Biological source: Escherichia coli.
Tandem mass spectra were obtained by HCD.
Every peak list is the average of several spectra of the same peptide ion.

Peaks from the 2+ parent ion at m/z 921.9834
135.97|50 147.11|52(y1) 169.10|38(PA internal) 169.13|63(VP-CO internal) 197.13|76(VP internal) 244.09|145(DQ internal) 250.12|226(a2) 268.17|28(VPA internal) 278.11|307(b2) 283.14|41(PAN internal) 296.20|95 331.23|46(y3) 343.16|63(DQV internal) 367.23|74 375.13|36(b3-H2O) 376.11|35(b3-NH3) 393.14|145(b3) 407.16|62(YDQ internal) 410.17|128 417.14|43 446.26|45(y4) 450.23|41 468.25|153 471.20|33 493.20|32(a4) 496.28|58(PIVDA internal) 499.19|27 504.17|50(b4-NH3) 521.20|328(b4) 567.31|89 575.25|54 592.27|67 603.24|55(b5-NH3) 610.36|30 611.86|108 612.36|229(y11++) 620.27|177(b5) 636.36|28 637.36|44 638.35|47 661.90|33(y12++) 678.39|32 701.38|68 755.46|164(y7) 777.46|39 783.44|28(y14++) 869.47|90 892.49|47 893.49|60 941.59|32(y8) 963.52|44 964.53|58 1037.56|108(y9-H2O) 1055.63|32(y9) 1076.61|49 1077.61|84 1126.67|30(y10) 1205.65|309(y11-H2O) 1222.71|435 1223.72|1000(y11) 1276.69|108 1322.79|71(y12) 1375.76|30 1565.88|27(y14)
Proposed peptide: NYDQVPANK[+58.0055]PIVDAIK (0.99)
Modified residues: carboxymethylation on K9; Chemical formula: C82H131N21O27; Protein match: Leu/Ile/Val-binding protein (livJ, P0AD96); Organism: Escherichia coli; Order not fixed by the main ion series: N1-Y2, P10-V12, A14-I15